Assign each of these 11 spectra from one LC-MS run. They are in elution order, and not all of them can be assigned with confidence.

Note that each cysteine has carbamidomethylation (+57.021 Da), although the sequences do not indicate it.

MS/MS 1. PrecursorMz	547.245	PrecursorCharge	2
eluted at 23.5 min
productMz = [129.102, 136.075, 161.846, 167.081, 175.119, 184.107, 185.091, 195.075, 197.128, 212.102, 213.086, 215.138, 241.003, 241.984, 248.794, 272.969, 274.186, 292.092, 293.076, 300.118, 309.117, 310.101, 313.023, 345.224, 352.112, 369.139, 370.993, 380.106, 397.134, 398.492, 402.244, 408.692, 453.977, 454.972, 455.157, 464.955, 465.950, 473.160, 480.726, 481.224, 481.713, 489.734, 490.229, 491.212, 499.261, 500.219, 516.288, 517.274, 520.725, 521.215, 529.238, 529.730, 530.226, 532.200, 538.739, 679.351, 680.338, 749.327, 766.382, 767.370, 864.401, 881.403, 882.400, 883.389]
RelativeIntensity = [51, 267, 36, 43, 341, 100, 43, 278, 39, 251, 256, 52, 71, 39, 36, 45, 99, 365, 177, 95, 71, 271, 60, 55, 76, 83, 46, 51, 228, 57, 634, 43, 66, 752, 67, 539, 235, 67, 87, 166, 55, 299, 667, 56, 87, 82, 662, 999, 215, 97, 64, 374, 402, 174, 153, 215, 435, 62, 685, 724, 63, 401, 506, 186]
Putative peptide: N(deam)PDSYNGAVR, 0.75 / NPDSYN(deam)GAVR, 0.25
These differ only in where the modification sits.
Precursor neutral mass: 1092.475 Da
Marked peaks, assuming the first:
136.075 → Imm-Y
175.119 → y1
185.091 → a2
195.075 → b2-H2O
213.086 → b2
274.186 → y2
300.118 → a3
310.101 → b3-H2O
345.224 → y3
397.134 → b4-H2O
402.244 → y4
480.726 → y9-H2O 2+
481.224 → y9-NH3 2+
489.734 → y9 2+
499.261 → y5-NH3
516.288 → y5
538.739 → p-NH3 2+
679.351 → y6
766.382 → y7
881.403 → y8

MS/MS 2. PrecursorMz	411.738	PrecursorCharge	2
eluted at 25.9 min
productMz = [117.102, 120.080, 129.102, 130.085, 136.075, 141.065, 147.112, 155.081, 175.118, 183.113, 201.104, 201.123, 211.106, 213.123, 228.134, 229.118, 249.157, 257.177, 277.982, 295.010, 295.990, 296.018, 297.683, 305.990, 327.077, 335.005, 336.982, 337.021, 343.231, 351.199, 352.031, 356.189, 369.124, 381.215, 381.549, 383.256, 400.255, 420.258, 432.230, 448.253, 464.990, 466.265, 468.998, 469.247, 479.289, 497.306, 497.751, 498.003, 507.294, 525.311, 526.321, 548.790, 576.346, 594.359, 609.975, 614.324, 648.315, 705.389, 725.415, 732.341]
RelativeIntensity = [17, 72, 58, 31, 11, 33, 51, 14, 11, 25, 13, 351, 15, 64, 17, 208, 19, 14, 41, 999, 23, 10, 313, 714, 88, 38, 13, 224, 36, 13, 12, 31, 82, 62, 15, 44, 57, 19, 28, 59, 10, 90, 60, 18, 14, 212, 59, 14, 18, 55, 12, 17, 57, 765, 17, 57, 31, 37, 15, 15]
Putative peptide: VQ(deam)PPGPVK, 0.99
Mods: deamidation on Q2; Precursor neutral mass: 821.461 Da
Marked peaks:
129.102 → y1-H2O
130.085 → y1-NH3
147.112 → y1
201.123 → a2
211.106 → b2-H2O
229.118 → b2
249.157 → y5 2+
297.683 → y6 2+
343.231 → y3
351.199 → PGPV internal
400.255 → y4
448.253 → PPGPV internal
497.306 → y5
594.359 → y6

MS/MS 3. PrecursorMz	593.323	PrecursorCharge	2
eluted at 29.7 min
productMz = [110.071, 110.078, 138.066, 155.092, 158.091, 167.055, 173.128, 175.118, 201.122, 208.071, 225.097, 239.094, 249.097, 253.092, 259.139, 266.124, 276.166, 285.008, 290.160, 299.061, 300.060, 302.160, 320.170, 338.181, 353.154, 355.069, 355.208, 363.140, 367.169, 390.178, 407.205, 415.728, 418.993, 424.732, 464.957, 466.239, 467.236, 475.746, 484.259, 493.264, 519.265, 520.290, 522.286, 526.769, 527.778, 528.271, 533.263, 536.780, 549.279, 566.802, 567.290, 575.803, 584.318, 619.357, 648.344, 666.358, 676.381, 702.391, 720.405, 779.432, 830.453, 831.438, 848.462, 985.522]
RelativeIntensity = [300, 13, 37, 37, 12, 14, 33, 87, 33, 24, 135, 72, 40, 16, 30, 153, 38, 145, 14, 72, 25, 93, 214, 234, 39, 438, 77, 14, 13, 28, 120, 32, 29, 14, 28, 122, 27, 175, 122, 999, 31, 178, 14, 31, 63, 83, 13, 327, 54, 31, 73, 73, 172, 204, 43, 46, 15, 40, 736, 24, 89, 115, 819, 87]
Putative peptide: LSHQTVLMTR, 0.99
Mods: none; Precursor neutral mass: 1184.631 Da
Marked peaks:
110.071 → Imm-H
158.091 → y1-NH3
173.128 → a2
175.118 → y1
201.122 → b2
225.097 → SH internal
259.139 → y2-NH3
266.124 → HQ internal
276.166 → y2
320.170 → b3-H2O
338.181 → b3
353.154 → SHQ internal
367.169 → HQT internal
390.178 → y3-NH3
407.205 → y3
415.728 → y7-H2O 2+
424.732 → y7 2+
466.239 → b4
484.259 → y8-H2O 2+
493.264 → y8 2+
520.290 → y4
527.778 → y9-H2O 2+
528.271 → y9-NH3 2+
536.780 → y9 2+
549.279 → b5-H2O
567.290 → b5
584.318 → p-H2O 2+
619.357 → y5
648.344 → b6-H2O
666.358 → b6
702.391 → y6-H2O
720.405 → y6
779.432 → b7
830.453 → y7-H2O
831.438 → y7-NH3
848.462 → y7
985.522 → y8

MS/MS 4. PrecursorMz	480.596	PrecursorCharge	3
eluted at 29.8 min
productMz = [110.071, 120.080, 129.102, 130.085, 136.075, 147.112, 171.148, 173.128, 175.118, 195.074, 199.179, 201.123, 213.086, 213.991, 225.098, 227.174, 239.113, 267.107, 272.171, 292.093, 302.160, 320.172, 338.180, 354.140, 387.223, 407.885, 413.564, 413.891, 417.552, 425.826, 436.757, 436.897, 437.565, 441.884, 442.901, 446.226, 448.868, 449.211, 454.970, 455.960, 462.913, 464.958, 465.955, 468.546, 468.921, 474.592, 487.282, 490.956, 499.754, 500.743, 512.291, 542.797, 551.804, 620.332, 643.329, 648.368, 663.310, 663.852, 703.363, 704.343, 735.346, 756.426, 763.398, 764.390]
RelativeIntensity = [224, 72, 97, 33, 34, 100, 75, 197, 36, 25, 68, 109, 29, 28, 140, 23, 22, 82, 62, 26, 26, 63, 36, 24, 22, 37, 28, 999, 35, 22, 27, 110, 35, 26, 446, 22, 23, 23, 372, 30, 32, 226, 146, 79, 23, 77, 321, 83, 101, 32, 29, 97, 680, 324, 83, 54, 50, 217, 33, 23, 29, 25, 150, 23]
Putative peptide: LSHQ(deam)TVLMTRPR, 0.99
Mods: deamidation on Q4; Precursor neutral mass: 1438.766 Da
Marked peaks:
110.071 → Imm-H
173.128 → a2
175.118 → y1
201.123 → b2
225.098 → SH internal
239.113 → HQ(deam)-CO internal
267.107 → HQ(deam) internal
272.171 → y2
320.172 → b3-H2O
338.180 → b3
354.140 → SHQ(deam) internal
387.223 → y6 2+
413.891 → y10 3+
436.757 → y7 2+
442.901 → y11 3+
449.211 → b4-H2O
474.592 → p-H2O 3+
487.282 → y8 2+
512.291 → y4-NH3
542.797 → y9-H2O 2+
551.804 → y9 2+
620.332 → y10 2+
643.329 → y5-NH3
663.852 → y11 2+
763.398 → b7-NH3

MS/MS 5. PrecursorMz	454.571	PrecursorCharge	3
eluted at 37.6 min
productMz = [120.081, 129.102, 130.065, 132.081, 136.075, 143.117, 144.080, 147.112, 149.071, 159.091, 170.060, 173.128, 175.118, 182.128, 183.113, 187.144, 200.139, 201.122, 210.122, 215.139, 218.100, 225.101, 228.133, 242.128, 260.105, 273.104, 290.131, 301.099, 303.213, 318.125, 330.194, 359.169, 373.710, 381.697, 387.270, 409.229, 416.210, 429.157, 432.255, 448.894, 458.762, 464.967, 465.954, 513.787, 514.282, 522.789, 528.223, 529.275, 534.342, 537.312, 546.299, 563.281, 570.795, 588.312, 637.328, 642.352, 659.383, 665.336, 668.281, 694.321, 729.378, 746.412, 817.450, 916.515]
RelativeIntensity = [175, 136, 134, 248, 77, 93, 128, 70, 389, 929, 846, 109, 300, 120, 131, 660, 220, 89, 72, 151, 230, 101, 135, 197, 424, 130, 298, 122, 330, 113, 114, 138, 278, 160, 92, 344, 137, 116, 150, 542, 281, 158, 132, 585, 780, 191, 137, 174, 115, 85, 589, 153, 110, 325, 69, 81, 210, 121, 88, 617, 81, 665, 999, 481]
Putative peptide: WMQVASLNEKR, 0.99
Mods: none; Precursor neutral mass: 1360.691 Da
Marked peaks:
159.091 → Imm-W
173.128 → SL-CO internal
175.118 → y1
183.113 → SL-H2O internal
200.139 → QV-CO internal
201.122 → SL internal
228.133 → QV internal
260.105 → MQ internal
290.131 → a2
303.213 → y2
318.125 → b2
330.194 → y5 2+
373.710 → y6 2+
409.229 → y7 2+
429.157 → b3-NH3
432.255 → y3
448.894 → p-NH3 3+
458.762 → y8 2+
513.787 → y9-H2O 2+
514.282 → y9-NH3 2+
522.789 → y9 2+
528.223 → b4-NH3
529.275 → y4-NH3
546.299 → y4
588.312 → y10 2+
642.352 → y5-NH3
659.383 → y5
746.412 → y6
817.450 → y7
916.515 → y8

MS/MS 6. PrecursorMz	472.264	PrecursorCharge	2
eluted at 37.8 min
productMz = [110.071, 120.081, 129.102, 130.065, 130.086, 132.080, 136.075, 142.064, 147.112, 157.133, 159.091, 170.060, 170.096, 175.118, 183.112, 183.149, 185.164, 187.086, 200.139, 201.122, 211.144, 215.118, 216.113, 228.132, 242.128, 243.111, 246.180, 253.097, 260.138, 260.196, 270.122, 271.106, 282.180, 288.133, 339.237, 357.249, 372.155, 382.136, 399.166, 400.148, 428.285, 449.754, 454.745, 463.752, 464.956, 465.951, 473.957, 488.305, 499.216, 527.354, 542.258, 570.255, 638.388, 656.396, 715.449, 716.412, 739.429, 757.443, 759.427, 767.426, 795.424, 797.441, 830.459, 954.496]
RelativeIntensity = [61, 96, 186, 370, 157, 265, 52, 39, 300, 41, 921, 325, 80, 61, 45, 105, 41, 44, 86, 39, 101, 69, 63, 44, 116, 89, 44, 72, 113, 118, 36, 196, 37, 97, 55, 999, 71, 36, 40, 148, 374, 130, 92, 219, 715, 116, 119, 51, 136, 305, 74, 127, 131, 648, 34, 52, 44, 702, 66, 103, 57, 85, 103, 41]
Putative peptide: WTEVAPLK, 0.99
Mods: none; Precursor neutral mass: 942.513 Da
Marked peaks:
129.102 → y1-H2O
130.086 → y1-NH3
147.112 → y1
159.091 → Imm-W
183.149 → PL-CO internal
211.144 → PL internal
260.138 → a2
260.196 → y2
270.122 → b2-H2O
282.180 → APL internal
288.133 → b2
339.237 → y3-H2O
357.249 → y3
399.166 → b3-H2O
428.285 → y4
463.752 → p-NH3 2+
527.354 → y5
638.388 → y6-H2O
656.396 → y6
739.429 → y7-H2O
757.443 → y7

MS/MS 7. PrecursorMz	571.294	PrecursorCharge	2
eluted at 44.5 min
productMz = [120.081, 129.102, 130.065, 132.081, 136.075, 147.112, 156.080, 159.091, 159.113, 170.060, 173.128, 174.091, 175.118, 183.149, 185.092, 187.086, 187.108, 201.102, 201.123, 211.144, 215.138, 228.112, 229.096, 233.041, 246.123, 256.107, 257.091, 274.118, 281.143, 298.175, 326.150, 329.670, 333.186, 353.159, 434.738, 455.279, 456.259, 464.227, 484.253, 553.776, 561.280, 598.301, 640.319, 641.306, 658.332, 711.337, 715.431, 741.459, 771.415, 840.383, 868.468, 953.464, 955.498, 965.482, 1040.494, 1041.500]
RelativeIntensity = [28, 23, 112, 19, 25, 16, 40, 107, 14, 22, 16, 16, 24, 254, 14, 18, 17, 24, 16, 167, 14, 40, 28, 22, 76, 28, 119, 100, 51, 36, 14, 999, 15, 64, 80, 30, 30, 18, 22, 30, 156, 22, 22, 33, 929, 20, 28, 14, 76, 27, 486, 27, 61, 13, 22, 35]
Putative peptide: WSPLPPMGTR, 0.99
Mods: none; Precursor neutral mass: 1140.573 Da
Marked peaks:
159.091 → Imm-W
175.118 → y1
183.149 → PL-CO internal
185.092 → SP internal
211.144 → PL internal
246.123 → a2
256.107 → b2-H2O
274.118 → b2
281.143 → y5 2+
298.175 → SPL internal
326.150 → PPM internal
329.670 → y6 2+
333.186 → y3
353.159 → b3-H2O
434.738 → y8 2+
456.259 → a4
464.227 → y4
484.253 → b4
561.280 → y5
640.319 → y6-H2O
641.306 → y6-NH3
658.332 → y6
771.415 → y7
868.468 → y8
955.498 → y9

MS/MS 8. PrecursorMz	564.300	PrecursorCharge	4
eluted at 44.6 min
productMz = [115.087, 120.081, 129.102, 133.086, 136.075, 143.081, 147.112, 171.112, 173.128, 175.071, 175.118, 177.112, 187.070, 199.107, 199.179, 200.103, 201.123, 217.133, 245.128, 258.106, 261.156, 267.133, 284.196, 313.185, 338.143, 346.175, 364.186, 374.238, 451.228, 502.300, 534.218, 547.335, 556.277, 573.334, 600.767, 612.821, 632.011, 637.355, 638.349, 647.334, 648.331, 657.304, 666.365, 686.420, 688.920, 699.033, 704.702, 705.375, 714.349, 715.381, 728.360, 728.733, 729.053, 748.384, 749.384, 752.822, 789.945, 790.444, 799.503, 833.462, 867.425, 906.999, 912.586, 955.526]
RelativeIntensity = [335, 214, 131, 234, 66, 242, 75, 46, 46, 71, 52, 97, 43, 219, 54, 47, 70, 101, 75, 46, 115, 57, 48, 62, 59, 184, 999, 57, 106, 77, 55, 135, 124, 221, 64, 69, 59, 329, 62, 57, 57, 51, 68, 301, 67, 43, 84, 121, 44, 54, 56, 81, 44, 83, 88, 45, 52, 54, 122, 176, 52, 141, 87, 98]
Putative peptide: AADSPFSSDKHAQLILAQINK, 0.99
Mods: none; Precursor neutral mass: 2253.171 Da
Marked peaks:
115.087 → a2
120.081 → Imm-F
129.102 → y1-H2O
143.081 → b2
147.112 → y1
175.071 → SS internal
187.070 → AD internal
200.103 → AQ internal
217.133 → PF-CO internal
245.128 → PF internal
258.106 → b3
261.156 → y2
313.185 → AQL internal
374.238 → y3
502.300 → y4
534.218 → PFSSD internal
573.334 → y5
637.355 → y17 3+
666.365 → y18 3+
686.420 → y6
688.920 → y12 2+
704.702 → y19 3+
789.945 → y14 2+
790.444 → y14 2+ iso1
799.503 → y7
833.462 → y15 2+
906.999 → y16 2+
912.586 → y8
955.526 → y17 2+

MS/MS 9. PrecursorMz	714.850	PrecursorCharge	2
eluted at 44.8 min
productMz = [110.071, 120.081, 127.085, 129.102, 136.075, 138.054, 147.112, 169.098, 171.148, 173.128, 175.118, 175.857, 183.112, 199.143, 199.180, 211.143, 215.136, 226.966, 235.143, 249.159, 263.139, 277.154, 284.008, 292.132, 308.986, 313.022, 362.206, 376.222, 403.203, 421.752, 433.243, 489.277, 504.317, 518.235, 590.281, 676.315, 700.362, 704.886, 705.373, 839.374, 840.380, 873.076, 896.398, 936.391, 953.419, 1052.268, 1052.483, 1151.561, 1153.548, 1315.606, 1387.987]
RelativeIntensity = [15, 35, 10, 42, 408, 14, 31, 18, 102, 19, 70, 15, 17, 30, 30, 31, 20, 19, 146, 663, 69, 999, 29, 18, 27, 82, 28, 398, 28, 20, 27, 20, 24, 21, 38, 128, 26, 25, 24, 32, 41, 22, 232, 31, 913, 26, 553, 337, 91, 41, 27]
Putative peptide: IYVVGGYSWNNR selected as M+1, 0.90
Mods: none; Precursor neutral mass: 1427.685 Da (M+1 peak)
Marked peaks:
136.075 → Imm-Y
171.148 → VV-CO internal
175.118 → y1
199.143 → VV internal
235.143 → YV-CO internal
249.159 → a2
263.139 → YV internal
277.154 → b2
362.206 → YVV internal
376.222 → b3
403.203 → y3
518.235 → y9-NH3 2+
676.315 → y5
839.374 → y6
840.380 → y6 iso1
896.398 → y7
936.391 → y8-NH3
953.419 → y8
1052.483 → y9
1151.561 → y10

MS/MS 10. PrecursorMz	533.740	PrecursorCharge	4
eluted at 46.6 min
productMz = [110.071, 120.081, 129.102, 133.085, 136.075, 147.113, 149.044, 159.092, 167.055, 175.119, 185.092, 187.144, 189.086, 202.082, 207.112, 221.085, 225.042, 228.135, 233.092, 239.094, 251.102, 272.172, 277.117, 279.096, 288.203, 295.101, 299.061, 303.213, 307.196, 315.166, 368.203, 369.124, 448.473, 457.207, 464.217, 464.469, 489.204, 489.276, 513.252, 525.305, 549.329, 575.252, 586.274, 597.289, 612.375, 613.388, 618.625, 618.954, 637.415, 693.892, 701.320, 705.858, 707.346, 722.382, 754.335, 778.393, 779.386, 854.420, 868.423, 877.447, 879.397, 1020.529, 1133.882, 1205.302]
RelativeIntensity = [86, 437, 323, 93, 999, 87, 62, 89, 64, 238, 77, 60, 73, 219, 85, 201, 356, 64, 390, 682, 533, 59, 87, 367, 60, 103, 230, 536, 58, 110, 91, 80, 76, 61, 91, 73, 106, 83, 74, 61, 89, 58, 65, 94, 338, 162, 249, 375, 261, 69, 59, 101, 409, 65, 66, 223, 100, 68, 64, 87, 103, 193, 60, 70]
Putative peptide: YDPSKDSWEM(ox)VASMADKR, 0.90
Mods: oxidation on M10; Precursor neutral mass: 2130.931 Da
Marked peaks:
136.075 → Imm-Y
159.092 → Imm-W
175.119 → y1
251.102 → a2
279.096 → b2
303.213 → y2
315.166 → ADK internal
464.217 → y16 4+
464.469 → y16 4+ iso1
489.276 → y4
586.274 → y15 3+
618.625 → y16 3+
618.954 → y16 3+ iso1
701.320 → PSKDSW internal
707.346 → y6
778.393 → y7
877.447 → y8

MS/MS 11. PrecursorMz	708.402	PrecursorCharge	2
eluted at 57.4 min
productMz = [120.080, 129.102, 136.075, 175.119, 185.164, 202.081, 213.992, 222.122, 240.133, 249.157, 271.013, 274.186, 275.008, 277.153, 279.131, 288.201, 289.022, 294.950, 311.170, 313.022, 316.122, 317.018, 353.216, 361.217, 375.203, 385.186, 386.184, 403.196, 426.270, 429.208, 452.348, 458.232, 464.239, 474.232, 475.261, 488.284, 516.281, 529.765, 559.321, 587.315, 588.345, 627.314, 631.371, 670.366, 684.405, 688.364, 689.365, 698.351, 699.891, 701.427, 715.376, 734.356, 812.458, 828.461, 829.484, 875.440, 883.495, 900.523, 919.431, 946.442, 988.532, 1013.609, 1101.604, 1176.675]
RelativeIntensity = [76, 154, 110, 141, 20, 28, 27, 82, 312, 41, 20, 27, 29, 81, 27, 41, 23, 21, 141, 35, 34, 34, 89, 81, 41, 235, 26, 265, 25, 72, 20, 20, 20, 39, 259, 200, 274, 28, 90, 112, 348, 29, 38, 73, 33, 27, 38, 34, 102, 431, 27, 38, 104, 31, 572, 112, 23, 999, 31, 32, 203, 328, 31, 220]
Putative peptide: (pyro)-QKYLAQLLNSVR, 0.99
Mods: cyclisation to pyroglutamate on the N-terminus; Precursor neutral mass: 1414.789 Da
Marked peaks:
136.075 → Imm-Y
175.119 → y1
202.081 → NS internal
222.122 → b2-H2O
240.133 → b2
249.157 → YL-CO internal
274.186 → y2
277.153 → YL internal
361.217 → y3
375.203 → a3
385.186 → b3-H2O
403.196 → b3
426.270 → LAQL internal
458.232 → y4-NH3
475.261 → y4
488.284 → a4
516.281 → b4
559.321 → a5
587.315 → b5
588.345 → y5
684.405 → y6-NH3
698.351 → b6-NH3
699.891 → p-NH3 2+
701.427 → y6
715.376 → b6
812.458 → y7-NH3
828.461 → b7
829.484 → y7
883.495 → y8-NH3
900.523 → y8
1013.609 → y9
1176.675 → y10

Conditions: The sample is from Homo sapiens. Protease: trypsin. Fragmentation mode: HCD.